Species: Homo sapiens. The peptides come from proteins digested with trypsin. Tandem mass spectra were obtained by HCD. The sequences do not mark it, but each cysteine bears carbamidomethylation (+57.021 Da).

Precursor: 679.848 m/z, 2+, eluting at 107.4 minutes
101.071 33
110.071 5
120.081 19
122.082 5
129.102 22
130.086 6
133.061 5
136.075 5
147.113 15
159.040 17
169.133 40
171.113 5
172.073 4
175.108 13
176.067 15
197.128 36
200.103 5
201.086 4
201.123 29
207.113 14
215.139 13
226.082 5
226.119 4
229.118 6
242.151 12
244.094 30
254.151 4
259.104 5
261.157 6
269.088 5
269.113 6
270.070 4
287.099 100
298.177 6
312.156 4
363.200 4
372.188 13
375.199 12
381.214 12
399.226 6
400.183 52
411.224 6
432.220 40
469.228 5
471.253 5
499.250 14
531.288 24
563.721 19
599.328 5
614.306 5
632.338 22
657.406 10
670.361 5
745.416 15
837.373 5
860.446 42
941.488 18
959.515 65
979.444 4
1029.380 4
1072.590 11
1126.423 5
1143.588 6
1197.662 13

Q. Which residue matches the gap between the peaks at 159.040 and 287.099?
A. Observed 128.059, residue mass 128.059, matched to glutamine (Q).

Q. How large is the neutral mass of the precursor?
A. The expression (m/z − 1.00728) × 2 evaluates to 1357.681 Da.

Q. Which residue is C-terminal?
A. K, that is, lysine.

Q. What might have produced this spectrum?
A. (+43.01)-DQIVDLTVGNNK
Match probability: 0.99
Other contenders: none

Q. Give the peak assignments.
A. Imm-Q (101.071), y1-18 (129.102), y1-17 (130.086), y1 (147.113), b1 (159.040), int. GN (172.073), int. LT-18 (197.128), int. TV (201.123), int. LT (215.139), int. DL (229.118), int. QI (242.151), a2 (259.104), y2 (261.157), b2-18 (269.088), b2-17 (270.070), b2 (287.099), a3 (372.188), y3 (375.199), b3 (400.183), y4 (432.220), y9-18^2+ (471.253), b4 (499.250), y5 (531.288), y6 (632.338), y7 (745.416), y8 (860.446), y9 (959.515), y10 (1072.590)

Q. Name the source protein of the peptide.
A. Keratin, type I cytoskeletal 9 (KRT9, P35527), residues 213 to 224.